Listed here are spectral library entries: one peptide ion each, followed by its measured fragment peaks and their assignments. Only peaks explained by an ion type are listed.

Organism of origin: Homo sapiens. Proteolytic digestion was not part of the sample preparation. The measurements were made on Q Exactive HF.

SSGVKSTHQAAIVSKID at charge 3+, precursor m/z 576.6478
147.0762, 553 [a2]
247.1322, 336 [y2]
303.1676, 235 [a4]
331.1595, 192 [b4]
456.7282, 614 [b9++]
492.2489, 642 [b10++]
527.7696, 1000 [b11++]
528.2786, 328 [b6-H2O]
561.3135, 265 [y5]
584.3068, 379 [b12++]
629.3246, 375 [b7-H2O]
777.4471, 325 [y15++]
784.3943, 365 [b8]
Confidence: 0.99

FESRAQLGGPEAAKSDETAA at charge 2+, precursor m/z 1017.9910
586.7891, 165 [b11++]
622.2958, 149 [b12++]
703.3293, 221 [y7-H2O]
719.3414, 284 [b6]
721.3399, 263 [y7]
765.3810, 261 [b15++]
792.3658, 340 [y8]
822.8947, 796 [b16++]
832.4258, 619 [b7]
863.4111, 210 [y9]
879.9363, 423 [y18++]
887.4186, 295 [b17++]
929.4198, 279 [b18-NH3++]
937.9553, 209 [b18++]
946.4619, 451 [b9]
964.4570, 171 [b19-H2O++]
973.4622, 387 [b19++]
1008.9719, 513 [precursor-H2O++]
1071.5090, 205 [y11-H2O]
1172.5667, 514 [b11]
1203.5442, 260 [y13]
1243.5981, 614 [b12]
1314.6407, 1000 [b13]
Confidence: 0.99

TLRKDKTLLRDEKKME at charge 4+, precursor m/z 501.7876
148.0609, 675 [y1]
187.1444, 481 [a2]
279.1017, 369 [y2]
307.6848, 235 [b5++]
323.6645, 134 [y5-H2O++]
371.7332, 800 [b6++]
407.1931, 149 [y3]
422.2559, 130 [b7++]
497.2868, 775 [precursor-H2O++++]
497.5352, 1000 [precursor-NH3++++]
499.3449, 155 [b4]
524.7791, 144 [y8++]
576.0219, 351 [b14+++]
581.3203, 546 [y9++]
597.3386, 216 [y14+++]
614.3615, 722 [b5]
619.6934, 322 [b15+++]
622.8444, 290 [y10-H2O++]
623.3376, 200 [y10-NH3++]
631.8468, 701 [y10++]
635.0376, 227 [y15+++]
662.3944, 139 [b11-NH3++]
670.9080, 202 [b11++]
695.8948, 164 [y11++]
742.4646, 147 [b6]
799.4796, 342 [b13++]
Confidence: 0.99

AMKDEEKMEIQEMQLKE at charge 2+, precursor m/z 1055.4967
276.1558, 1000 [y2]
389.2467, 535 [y3]
446.2071, 371 [b4]
648.3287, 363 [y5]
704.2974, 492 [b6]
731.8270, 298 [b12++]
759.3557, 401 [y6-H2O]
777.3953, 428 [y6]
797.3384, 316 [b13++]
832.3956, 470 [b7]
861.3760, 529 [b14++]
890.3994, 403 [y14++]
917.9079, 337 [b15++]
945.4140, 308 [b8-H2O]
954.4421, 414 [y15++]
963.4236, 428 [b8]
1046.4725, 422 [precursor-H2O++]
1092.4655, 553 [b9]
1147.5492, 524 [y9]
1205.5596, 785 [b10]
1278.6022, 721 [y10]
1333.5974, 542 [b11]
1406.6862, 409 [y11]
1535.7500, 362 [y12]
Confidence: 0.90
Lower-ranked matches: AMKDEEKMELQEMQLKE (0.10)